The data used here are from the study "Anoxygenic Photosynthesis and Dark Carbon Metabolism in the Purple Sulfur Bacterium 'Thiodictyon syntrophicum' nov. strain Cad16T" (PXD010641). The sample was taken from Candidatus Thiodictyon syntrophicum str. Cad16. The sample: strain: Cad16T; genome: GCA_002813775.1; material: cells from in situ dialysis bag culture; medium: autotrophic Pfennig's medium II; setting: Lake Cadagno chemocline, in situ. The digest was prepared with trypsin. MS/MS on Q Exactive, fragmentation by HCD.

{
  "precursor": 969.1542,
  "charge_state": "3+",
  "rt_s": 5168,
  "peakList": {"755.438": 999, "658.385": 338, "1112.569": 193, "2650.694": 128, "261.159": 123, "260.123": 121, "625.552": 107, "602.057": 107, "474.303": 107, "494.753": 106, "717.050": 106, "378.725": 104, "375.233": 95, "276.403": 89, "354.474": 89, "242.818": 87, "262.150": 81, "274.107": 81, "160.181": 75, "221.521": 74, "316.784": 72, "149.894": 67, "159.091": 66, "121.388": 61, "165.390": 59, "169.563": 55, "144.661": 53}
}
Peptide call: FLLTPM[+15.9949]VVTGQEAVGSM[+15.9949]GADNPPSVLSR [0.90]
Mods: oxidation on M6 and oxidation on M17; Formula: C125H205N33O42S2; Monoisotopic mass: 2904.4361 Da; Bonds covered: 7 of 27; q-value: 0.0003; From protein: Glutamate synthase [NADPH] large chain (THSYN_03205, A0A2K8U3T4); Position in protein: 481-508; Measured neutral mass: 2904.441 Da; Order not fixed by the main ion series: F1-L2, L3-M17, G18-N21, P23-S24, S27-R28
Fragment matches:
262.150,y2
375.233,y3
474.303,y4
658.385,y6
755.438,y7
1112.569,y11
261.159,b2